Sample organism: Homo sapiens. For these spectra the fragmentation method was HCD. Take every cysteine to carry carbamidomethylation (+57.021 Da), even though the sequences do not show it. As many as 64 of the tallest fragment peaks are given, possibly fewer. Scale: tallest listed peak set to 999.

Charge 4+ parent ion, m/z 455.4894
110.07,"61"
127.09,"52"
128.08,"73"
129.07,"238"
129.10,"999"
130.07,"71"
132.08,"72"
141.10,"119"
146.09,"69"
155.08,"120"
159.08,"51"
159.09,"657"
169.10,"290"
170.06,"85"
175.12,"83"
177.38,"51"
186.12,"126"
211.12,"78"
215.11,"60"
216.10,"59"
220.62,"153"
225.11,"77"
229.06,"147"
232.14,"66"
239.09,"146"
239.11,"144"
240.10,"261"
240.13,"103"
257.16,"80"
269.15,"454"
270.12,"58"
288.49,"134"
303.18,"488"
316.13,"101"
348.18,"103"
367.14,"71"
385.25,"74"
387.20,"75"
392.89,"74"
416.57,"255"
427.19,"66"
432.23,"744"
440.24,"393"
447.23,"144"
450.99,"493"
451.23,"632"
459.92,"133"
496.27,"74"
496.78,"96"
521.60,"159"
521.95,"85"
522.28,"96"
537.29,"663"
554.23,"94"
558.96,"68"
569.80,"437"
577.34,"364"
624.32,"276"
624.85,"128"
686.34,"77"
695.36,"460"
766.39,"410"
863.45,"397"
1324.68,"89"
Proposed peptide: QQWEAGKKPAASPHAGR - 99%
Mods: none; Theoretical neutral mass: 1817.9285 Da; Mass error: -0.0 ppm; Residues whose order the peaks leave open: W3-E4, G6-K7
Labelled peaks: 432.23 = y9^2+; 537.29 = y5; 159.09 = imm W; 451.23 = prec-NH3^4+; 450.99 = prec-H2O^4+; 303.18 = y3; 695.36 = y7; 269.15 = y5^2+; 766.39 = y8; 863.45 = y9; 440.24 = y4; 169.10 = int PA; 624.32 = y6; 240.10 = b2-NH3; 416.57 = y13^3+; 129.07 = int AG; 521.60 = y15^3+; 220.62 = y4^2+; 239.11 = b2-H2O; 288.49 = y9^3+; 186.12 = int GK; 141.10 = int PA-CO; 348.18 = y7^2+; 240.13 = int PAA; 316.13 = int WE; 554.23 = b4-H2O; 175.12 = y1; 257.16 = int AGK; 385.25 = int AGKK; 392.89 = y12^3+; 496.27 = y10^2+; 232.14 = y2; 110.07 = imm H; 215.11 = y2-NH3